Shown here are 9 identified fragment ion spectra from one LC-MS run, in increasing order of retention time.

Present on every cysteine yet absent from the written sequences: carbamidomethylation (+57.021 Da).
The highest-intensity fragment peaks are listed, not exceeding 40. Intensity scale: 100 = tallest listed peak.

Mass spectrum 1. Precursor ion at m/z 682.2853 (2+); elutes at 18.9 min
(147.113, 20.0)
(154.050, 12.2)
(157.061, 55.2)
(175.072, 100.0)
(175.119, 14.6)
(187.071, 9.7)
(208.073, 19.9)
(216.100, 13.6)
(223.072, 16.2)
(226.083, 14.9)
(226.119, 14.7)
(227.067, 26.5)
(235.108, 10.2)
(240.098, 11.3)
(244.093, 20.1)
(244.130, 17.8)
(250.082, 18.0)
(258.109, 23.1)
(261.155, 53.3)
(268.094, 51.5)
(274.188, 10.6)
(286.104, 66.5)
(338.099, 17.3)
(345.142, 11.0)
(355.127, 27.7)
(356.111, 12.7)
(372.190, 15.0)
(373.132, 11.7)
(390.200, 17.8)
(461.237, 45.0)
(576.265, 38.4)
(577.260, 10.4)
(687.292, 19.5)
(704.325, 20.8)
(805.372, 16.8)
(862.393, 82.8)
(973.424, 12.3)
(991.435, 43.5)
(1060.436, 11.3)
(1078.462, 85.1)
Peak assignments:
m/z 147.113: y1+ +K
m/z 261.155: y2+ +N
m/z 390.200: y3+ +E
m/z 461.237: y4+ +A
m/z 576.265: y5+ +D
m/z 704.325: y6+ +Q
m/z 805.372: y7+ +T
m/z 862.393: y8+ +G
m/z 991.435: y9+ +E
m/z 1078.462: y10+ +S
m/z 286.104: b2+ +(+42.01)-DQ
m/z 373.132: b3+ +S
m/z 244.130: y2-NH3+
m/z 372.190: y3-H2O+
m/z 687.292: y6-NH3+
m/z 973.424: y9-H2O+
m/z 268.094: b2-H2O+
m/z 355.127: b3-H2O+
m/z 356.111: b3-NH3+
m/z 258.109: a2+
m/z 345.142: a3+
m/z 187.071: int(EG)
m/z 216.100: int(QS)
m/z 244.093: int(QD)
Match: (+42.01)-DQSEGTQDAENK, 0.85
Precursor error: +1.8 ppm | Cleavages seen: 10 of 11 | Protein: Heat shock protein 20.8 (Hsp20.8A, Q9GN07)

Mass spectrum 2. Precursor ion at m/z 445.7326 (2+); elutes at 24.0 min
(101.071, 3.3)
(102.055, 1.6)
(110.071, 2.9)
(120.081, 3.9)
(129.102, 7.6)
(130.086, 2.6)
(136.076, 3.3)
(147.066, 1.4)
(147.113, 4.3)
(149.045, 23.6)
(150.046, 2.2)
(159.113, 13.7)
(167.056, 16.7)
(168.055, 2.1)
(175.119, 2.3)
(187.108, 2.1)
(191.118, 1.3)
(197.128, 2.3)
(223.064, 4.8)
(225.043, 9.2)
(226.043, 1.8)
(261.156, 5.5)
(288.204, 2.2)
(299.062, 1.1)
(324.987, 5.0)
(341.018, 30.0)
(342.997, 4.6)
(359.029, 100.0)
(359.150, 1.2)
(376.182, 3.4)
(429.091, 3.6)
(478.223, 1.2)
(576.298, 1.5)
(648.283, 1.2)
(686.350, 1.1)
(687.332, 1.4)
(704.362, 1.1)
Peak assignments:
m/z 147.113: y1+ +K
m/z 261.156: y2+ +N
m/z 376.182: y3+ +N(+0.98)
m/z 576.298: y5+ +SL
m/z 704.362: y6+ +Q
m/z 187.108: b2+ +SV
m/z 129.102: y1-H2O+
m/z 130.086: y1-NH3+
m/z 686.350: y6-H2O+
m/z 687.332: y6-NH3+
m/z 159.113: a2+
m/z 101.071: Imm-Q
Match: SVQSLN(+0.98)NK, 0.85; SVQSLNN(+0.98)K, 0.05
Too few site-determining ions to place the modification firmly.
Precursor error: +0.2 ppm | Cleavages seen: 5 of 7 | Protein: Clathrin heavy chain (100233163, B7XFU6)

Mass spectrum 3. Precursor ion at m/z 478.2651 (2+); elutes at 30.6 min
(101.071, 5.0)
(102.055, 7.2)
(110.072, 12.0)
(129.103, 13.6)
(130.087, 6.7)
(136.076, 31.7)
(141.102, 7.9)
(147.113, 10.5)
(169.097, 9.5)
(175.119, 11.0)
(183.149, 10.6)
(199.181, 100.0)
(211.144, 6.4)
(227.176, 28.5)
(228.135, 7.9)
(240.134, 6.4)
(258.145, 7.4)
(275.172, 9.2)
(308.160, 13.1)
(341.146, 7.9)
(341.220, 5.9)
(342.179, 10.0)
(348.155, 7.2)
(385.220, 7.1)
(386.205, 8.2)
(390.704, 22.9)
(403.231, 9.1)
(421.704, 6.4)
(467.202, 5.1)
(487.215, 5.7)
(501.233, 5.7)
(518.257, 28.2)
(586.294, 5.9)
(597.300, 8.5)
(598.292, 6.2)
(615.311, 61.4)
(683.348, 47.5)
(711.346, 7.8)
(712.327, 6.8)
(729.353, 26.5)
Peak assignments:
m/z 147.113: y1+ +K
m/z 275.172: y2+ +Q
m/z 403.231: y3+ +Q
m/z 518.257: y4+ +N(+0.98)
m/z 615.311: y5+ +P
m/z 308.160: y5++
m/z 729.353: y6+ +N
m/z 227.176: b2+ +LI
m/z 341.220: b3+ +N
m/z 129.103: y1-H2O+
m/z 130.087: y1-NH3+
m/z 258.145: y2-NH3+
m/z 385.220: y3-H2O+
m/z 386.205: y3-NH3+
m/z 501.233: y4-NH3+
m/z 712.327: y6-NH3+
m/z 199.181: a2+
m/z 228.135: int(IN)
m/z 341.146: int(PN(+0.98)Q)
m/z 101.071: Imm-Q
Match: LINPN(+0.98)QQK, 0.99
Precursor error: +2.3 ppm | Cleavages seen: 6 of 7

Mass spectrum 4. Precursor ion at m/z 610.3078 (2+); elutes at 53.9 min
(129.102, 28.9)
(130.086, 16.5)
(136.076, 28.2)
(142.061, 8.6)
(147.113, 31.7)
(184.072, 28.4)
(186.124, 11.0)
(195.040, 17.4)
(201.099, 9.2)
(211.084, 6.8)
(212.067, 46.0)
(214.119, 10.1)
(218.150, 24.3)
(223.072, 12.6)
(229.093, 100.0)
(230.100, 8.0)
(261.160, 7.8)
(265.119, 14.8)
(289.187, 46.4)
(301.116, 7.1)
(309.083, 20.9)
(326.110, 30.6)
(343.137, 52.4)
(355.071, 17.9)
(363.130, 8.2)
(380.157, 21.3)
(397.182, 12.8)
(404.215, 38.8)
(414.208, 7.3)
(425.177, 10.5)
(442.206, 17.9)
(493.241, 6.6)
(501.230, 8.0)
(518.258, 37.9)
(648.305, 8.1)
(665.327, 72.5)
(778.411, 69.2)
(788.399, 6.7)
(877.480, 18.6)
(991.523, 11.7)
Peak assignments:
m/z 147.113: y1+ +K
m/z 218.150: y2+ +A
m/z 289.187: y3+ +A
m/z 404.215: y4+ +N(+0.98)
m/z 518.258: y5+ +N
m/z 665.327: y6+ +F
m/z 778.411: y7+ +I
m/z 877.480: y8+ +V
m/z 991.523: y9+ +N
m/z 229.093: b2+ +NN
m/z 343.137: b3+ +N
m/z 442.206: b4+ +V
m/z 129.102: y1-H2O+
m/z 130.086: y1-NH3+
m/z 501.230: y5-NH3+
m/z 648.305: y6-NH3+
m/z 211.084: b2-H2O+
m/z 212.067: b2-NH3+
m/z 326.110: b3-NH3+
m/z 425.177: b4-NH3+
m/z 201.099: a2+
m/z 414.208: a4+
m/z 186.124: int(NV-CO)
m/z 214.119: int(NV)
m/z 261.160: int(IF)
m/z 301.116: int(NN(+0.98)A)
Match: NNNVIFNN(+0.98)AAK, 0.98
Precursor error: +1.4 ppm | Cleavages seen: 9 of 10 | Protein: Transferrin (692564, O97158)

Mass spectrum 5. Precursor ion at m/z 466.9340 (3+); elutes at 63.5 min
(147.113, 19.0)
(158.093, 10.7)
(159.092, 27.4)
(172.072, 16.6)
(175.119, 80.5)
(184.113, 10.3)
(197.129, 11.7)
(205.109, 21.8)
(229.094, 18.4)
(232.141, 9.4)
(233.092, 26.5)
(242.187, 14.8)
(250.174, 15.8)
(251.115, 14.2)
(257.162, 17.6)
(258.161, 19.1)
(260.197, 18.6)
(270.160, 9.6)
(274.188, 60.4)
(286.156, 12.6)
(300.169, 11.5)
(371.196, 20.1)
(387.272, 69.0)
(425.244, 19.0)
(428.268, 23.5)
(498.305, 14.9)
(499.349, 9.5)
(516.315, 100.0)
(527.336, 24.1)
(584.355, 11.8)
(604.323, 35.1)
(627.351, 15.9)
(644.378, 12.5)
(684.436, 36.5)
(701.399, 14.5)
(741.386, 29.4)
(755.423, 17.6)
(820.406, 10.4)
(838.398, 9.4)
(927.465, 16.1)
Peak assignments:
m/z 175.119: y1+ +R
m/z 274.188: y2+ +V
m/z 387.272: y3+ +I
m/z 516.315: y4+ +E
m/z 644.378: y5+ +Q
m/z 701.399: y6+ +G
m/z 242.187: b2+ +KL
m/z 428.268: b3+ +W
m/z 527.336: b4+ +V
m/z 584.355: b5+ +G
m/z 755.423: b7+ +NG
m/z 158.093: y1-NH3+
m/z 257.162: y2-NH3+
m/z 498.305: y4-H2O+
m/z 627.351: y5-NH3+
m/z 604.323: b11-NH3++
m/z 172.072: int(GN)
m/z 229.094: int(GNG)
m/z 258.161: int(WV-CO)
m/z 286.156: int(WV)
m/z 300.169: int(LW)
m/z 371.196: int(QEI)
m/z 159.092: Imm-W
Match: KLWVGNGQEIVR, 0.99
Precursor error: +1.6 ppm | Cleavages seen: 10 of 11

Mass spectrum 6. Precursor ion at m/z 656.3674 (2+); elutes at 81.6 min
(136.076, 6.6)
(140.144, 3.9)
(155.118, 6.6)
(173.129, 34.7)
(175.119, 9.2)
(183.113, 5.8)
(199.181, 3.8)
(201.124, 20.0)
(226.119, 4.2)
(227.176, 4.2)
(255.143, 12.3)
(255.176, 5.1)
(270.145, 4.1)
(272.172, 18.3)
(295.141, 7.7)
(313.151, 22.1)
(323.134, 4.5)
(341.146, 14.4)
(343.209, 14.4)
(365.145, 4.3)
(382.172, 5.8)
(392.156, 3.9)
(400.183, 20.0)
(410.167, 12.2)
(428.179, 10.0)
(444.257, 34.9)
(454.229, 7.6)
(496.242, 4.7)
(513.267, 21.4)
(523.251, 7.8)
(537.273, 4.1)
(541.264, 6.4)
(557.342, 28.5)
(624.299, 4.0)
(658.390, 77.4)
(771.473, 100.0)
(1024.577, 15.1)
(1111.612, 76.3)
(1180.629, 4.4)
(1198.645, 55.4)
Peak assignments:
m/z 175.119: y1+ +R
m/z 272.172: y2+ +P
m/z 343.209: y3+ +A
m/z 444.257: y4+ +T
m/z 557.342: y5+ +I
m/z 658.390: y6+ +T
m/z 771.473: y7+ +L
m/z 1024.577: y10+ +D(-18.01)GV
m/z 1111.612: y11+ +S
m/z 1198.645: y12+ +S
m/z 201.124: b2+ +LS
m/z 541.264: b6+
m/z 255.143: y2-NH3+
m/z 1180.629: y12-H2O+
m/z 183.113: b2-H2O+
m/z 270.145: b3-H2O+
m/z 523.251: b6-H2O+
m/z 173.129: a2+
m/z 513.267: a6+
m/z 341.146: int(SD(-18.01)GV)
Match: LSSD(-18.01)GVLTITAPR, 0.85
Precursor error: +0.6 ppm | Cleavages seen: 10 of 12

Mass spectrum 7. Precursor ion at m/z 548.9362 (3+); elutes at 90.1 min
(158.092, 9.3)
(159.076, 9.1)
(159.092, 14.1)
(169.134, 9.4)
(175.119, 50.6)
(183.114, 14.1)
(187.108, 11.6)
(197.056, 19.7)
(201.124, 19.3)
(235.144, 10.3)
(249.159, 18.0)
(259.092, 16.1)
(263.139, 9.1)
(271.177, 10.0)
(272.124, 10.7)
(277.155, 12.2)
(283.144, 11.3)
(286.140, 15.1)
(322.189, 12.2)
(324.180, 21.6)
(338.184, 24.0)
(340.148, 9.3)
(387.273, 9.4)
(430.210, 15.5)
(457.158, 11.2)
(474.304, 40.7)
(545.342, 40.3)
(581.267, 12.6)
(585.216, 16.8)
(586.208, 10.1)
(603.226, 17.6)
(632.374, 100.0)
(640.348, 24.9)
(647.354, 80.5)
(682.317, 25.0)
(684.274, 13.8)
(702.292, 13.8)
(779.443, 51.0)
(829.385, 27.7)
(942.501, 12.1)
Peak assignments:
m/z 175.119: y1+ +R
m/z 387.273: y3+ +VL
m/z 474.304: y4+ +S
m/z 545.342: y5+ +A
m/z 632.374: y6+ +S
m/z 779.443: y7+ +F
m/z 942.501: y8+ +Y
m/z 603.226: b5+
m/z 702.292: b6+ +V
m/z 158.092: y1-NH3+
m/z 271.177: y2-NH3+
m/z 457.158: b4-NH3+
m/z 585.216: b5-H2O+
m/z 159.076: int(SA)
m/z 187.108: int(SV)
m/z 235.144: int(VY-CO)
m/z 259.092: int(EE)
m/z 263.139: int(VY)
Match: QSEEEVYFSASVLR with an M+1 precursor, 0.99
Cleavages seen: 8 of 13 | Protein: Mitochondrial aldehyde dehydrogenase (692889, Q2F5Y9)

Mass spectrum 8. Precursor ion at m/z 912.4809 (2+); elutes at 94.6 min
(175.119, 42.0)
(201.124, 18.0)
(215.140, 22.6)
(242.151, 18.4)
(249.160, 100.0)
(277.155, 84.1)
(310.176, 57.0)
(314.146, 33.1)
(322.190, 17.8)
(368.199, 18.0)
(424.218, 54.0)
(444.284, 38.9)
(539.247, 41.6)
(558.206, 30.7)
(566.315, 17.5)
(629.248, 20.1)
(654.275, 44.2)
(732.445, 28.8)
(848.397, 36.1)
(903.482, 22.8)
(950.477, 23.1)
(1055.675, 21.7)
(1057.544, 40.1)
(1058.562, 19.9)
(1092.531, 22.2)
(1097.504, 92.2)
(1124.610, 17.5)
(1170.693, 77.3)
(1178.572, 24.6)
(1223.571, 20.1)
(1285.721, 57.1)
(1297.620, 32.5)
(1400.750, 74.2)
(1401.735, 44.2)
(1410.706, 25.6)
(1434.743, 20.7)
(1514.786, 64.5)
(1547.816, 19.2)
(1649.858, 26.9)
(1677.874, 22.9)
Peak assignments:
m/z 310.176: y2+ +YK
m/z 424.218: y3+ +N
m/z 539.247: y4+ +D
m/z 654.275: y5+ +N(+0.98)
m/z 1092.531: y9+
m/z 1434.743: y12+ +SVR
m/z 1547.816: y13+ +L
m/z 277.155: b2+ +YL
m/z 732.445: b6+
m/z 1055.675: b9+ +PLL
m/z 1170.693: b10+ +D
m/z 1285.721: b11+ +N(+0.98)
m/z 1400.750: b12+ +D
m/z 1514.786: b13+ +N
m/z 1677.874: b14+ +Y
m/z 249.160: a2+
m/z 1649.858: a14+
m/z 903.482: prec-H2O++
m/z 201.124: int(LS)
Match: YLLSVRPLLDN(+0.98)DNYK, 0.99
Precursor error: +0.4 ppm | Cleavages seen: 9 of 14 | Protein: carnitine O-palmitoyltransferase (101737109, A0A8R2AIX3)

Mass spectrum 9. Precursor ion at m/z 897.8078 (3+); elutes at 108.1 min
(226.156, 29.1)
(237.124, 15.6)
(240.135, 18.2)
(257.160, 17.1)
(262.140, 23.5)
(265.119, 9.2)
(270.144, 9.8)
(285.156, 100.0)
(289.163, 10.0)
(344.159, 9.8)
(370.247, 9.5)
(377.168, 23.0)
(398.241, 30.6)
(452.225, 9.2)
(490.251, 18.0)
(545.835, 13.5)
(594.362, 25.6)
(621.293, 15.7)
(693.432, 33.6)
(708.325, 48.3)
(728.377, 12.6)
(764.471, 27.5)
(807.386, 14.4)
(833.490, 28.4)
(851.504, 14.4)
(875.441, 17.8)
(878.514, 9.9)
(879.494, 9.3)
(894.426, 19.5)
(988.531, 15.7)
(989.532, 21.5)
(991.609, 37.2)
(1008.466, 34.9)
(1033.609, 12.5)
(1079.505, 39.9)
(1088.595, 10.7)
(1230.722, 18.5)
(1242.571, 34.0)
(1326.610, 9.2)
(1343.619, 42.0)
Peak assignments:
m/z 262.140: y2+ +DK
m/z 377.168: y3+ +D
m/z 490.251: y4+ +L
m/z 621.293: y5+ +M
m/z 708.325: y6+ +S
m/z 807.386: y7+ +V
m/z 894.426: y8+ +S
m/z 1008.466: y9+ +N
m/z 1079.505: y10+ +A
m/z 1242.571: y11+ +Y
m/z 1343.619: y12+ +T
m/z 285.156: b3+ +GNL
m/z 398.241: b4+ +I
m/z 878.514: b9+
m/z 545.835: b11++ +LV
m/z 1230.722: b13-H2O+
m/z 257.160: a3+
m/z 370.247: a4+
m/z 226.156: int(PK)
m/z 237.124: int(TY-CO)
m/z 265.119: int(TY)
m/z 594.362: int(PKPASL)
Match: GNLIPKPASLVASVTYANSVSMLDDK with an M+1 precursor, 0.99
Cleavages seen: 15 of 25 | Protein: Apolipophorin protein (I, G1UIS8)

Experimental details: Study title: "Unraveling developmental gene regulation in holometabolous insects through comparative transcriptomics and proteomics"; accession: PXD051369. Source organism: Bombyx mori. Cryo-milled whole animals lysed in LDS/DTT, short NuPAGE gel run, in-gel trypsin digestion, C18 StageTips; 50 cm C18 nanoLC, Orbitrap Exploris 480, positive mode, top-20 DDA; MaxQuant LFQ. Sample details: material: whole animal; time: egg, freshly laid (white); stage: egg. Proteins were proteolysed with trypsin. Instrument and fragmentation method: Orbitrap Exploris 480, HCD.